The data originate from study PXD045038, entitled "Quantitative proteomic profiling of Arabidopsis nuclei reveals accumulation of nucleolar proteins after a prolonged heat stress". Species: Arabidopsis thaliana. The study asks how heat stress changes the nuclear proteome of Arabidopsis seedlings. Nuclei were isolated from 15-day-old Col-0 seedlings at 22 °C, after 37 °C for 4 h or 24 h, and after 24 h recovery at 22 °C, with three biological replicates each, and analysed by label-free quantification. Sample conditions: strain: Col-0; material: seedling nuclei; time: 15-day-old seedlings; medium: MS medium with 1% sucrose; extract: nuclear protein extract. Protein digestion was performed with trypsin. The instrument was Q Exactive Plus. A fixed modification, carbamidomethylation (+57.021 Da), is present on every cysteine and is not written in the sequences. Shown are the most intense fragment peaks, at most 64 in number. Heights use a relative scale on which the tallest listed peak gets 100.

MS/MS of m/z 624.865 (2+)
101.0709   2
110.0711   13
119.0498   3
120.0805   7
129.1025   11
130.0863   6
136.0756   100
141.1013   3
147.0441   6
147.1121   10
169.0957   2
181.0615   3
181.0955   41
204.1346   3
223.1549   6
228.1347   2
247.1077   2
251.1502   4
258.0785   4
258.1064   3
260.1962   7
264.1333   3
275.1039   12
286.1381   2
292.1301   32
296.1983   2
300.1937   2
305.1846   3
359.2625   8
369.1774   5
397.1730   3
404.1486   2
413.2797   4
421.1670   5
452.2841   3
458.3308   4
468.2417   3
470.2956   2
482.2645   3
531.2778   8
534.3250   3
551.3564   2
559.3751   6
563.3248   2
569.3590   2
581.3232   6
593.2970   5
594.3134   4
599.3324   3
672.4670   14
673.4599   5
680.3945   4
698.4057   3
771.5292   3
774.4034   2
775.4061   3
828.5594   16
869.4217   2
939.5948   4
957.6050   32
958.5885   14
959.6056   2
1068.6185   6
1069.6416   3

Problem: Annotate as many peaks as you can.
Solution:
  147.1121 y1 +K
  260.1962 y2 +I
  359.2625 y3 +V
  458.3308 y4 +V
  559.3751 y5 +T
  672.4670 y6 +L
  771.5292 y7 +V
  828.5594 y8 +G
  957.6050 y9 +E
  292.1301 b2 +YQ
  421.1670 b3 +E
  129.1025 y1-H2O
  130.0863 y1-NH3
  939.5948 y9-H2O
  470.2956 y9-H2O 2+
  1068.6185 y10-NH3
  534.3250 y10-H2O 2+
  275.1039 b2-NH3
  404.1486 b3-NH3
  264.1333 a2
  258.1064 internal QE
  286.1381 internal EGV
  101.0709 imm. Q
  136.0756 imm. Y

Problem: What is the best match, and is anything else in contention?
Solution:
1) YQEGVLTVVIK (firm, 99%)

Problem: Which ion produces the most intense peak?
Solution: Peak at m/z 136.0756, assigned imm. Y: the immonium ion of tyrosine.